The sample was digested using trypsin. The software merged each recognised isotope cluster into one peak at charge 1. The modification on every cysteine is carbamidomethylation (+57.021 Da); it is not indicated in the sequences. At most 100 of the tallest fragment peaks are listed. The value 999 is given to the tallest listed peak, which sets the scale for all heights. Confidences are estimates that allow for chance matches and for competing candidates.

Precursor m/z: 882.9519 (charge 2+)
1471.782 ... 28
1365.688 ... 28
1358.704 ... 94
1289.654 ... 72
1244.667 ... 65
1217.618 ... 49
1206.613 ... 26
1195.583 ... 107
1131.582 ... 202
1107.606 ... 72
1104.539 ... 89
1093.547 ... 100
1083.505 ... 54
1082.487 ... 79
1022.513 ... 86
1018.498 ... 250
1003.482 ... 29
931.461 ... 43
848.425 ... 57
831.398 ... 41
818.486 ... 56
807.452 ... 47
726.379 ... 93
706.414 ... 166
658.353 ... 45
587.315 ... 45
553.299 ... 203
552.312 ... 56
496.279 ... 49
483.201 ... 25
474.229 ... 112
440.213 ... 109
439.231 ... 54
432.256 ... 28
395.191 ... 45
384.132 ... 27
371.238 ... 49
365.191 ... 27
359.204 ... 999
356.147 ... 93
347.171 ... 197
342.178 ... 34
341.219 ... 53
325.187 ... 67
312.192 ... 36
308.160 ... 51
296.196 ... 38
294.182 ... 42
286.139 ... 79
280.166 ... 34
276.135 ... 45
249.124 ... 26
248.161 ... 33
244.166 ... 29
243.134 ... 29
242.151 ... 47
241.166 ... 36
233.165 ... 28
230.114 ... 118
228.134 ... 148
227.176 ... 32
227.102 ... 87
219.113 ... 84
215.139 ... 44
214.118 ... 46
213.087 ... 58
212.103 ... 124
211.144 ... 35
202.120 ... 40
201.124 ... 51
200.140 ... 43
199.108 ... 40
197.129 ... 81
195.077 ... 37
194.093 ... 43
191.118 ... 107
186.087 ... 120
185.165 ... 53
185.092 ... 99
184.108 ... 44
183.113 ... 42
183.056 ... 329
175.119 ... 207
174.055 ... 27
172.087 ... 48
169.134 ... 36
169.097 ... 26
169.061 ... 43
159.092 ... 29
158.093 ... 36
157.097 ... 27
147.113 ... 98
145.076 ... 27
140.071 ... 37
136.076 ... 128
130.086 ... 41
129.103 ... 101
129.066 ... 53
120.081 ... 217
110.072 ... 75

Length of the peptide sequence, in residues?
Its length is 15 residues.

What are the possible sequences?
QTLNLLSM(+15.99)W(+3.99)AIDPSR
Estimated probability: 90%

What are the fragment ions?
y1-NH3 158.093, W immonium 159.092, y1 175.119, a2 202.120, b2-H2O 212.103, b2-NH3 213.087, b2 230.114, b3-H2O 325.187, int(LNL) 341.219, y3-NH3 342.178, y3 359.204, b4-H2O 439.231, b4-NH3 440.213, y4 474.229, b5-H2O 552.312, b5-NH3 553.299, y5 587.315, y6 658.353, y7-NH3 831.398, y7 848.425, y8-CH4SO 931.461, y9-CH4SO 1018.498, y9 1082.487, y10-CH4SO 1131.582, y10 1195.583, y11-CH4SO 1244.667, y12-CH4SO 1358.704, y13-CH4SO 1471.782

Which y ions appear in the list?
y1, y3, y4, y5, y6, y7, y9 and y10.

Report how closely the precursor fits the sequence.
Using the theoretical m/z of 882.9511, one obtains an error of +0.9 ppm.

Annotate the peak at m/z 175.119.
m/z 175.119, ion y1, the last residue (R), charge 1+.